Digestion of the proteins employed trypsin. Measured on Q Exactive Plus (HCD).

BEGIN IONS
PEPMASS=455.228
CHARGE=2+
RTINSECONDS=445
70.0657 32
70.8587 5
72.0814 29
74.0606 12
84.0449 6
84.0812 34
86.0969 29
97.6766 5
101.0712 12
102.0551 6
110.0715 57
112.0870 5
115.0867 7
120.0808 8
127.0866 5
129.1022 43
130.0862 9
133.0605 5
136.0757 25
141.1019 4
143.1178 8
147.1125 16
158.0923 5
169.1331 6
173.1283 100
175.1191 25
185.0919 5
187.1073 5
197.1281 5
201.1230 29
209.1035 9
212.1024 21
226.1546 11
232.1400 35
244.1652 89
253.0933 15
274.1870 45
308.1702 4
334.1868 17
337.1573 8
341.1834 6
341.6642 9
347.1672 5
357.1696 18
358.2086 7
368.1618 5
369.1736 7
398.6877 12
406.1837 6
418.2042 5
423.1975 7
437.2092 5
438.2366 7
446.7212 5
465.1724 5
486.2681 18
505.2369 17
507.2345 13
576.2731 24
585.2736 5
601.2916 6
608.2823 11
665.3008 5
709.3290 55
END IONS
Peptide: [+26.0157]-LGHASADGR (70%)
Neutral mass: 908.441 Da
Assignments:
ion	m/z
immonium H	110.0715
y_2	232.1400
immonium L/I	86.0969
y_1	175.1191
y_6	576.2731
y_7(2+)	357.1696
b_3	334.1868
y_5	505.2369
a_2	169.1331
y_3	347.1672
y_1-17	158.0923
prec-17(2+)	446.7212
immonium R-17	112.0870
b_2	197.1281
y_4	418.2042